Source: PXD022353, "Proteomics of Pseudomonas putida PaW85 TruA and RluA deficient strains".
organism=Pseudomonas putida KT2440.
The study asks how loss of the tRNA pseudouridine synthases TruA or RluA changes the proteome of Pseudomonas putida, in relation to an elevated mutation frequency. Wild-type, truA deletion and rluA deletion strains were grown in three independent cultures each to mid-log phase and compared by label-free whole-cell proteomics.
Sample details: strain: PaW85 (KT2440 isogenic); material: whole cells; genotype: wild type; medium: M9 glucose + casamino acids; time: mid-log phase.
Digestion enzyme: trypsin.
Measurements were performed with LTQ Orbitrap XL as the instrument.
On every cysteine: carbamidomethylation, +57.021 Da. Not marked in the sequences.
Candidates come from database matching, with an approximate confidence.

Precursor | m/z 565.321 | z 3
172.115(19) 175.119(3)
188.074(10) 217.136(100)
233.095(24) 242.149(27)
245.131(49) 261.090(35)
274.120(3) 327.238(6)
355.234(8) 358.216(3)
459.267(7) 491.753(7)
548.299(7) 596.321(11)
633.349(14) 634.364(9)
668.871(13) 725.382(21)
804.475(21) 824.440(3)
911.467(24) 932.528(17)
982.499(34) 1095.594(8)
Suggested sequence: MLLAGLLASVEHGLNR
Probability correct: 0.70
Next best: MLIAGLLASVEHGLNR (confidence 0.25)
Observed mass: 1692.941 Da
Peaks accounted for (best match):
172.115(19) [?] 175.119(3) [y1]
188.074(10) [?] 217.136(100) [a2]
233.095(24) [?] 242.149(27) [internal LAG]
245.131(49) [b2] 261.090(35) [?]
274.120(3) [?] 327.238(6) [?]
355.234(8) [internal LLAG] 358.216(3) [b3]
459.267(7) [y4] 491.753(7) [y9 2+]
548.299(7) [y10 2+] 596.321(11) [y5]
633.349(14) [y12 2+] 634.364(9) [?]
668.871(13) [y13 2+] 725.382(21) [y6]
804.475(21) [?] 824.440(3) [y7]
911.467(24) [y8] 932.528(17) [?]
982.499(34) [y9] 1095.594(8) [y10]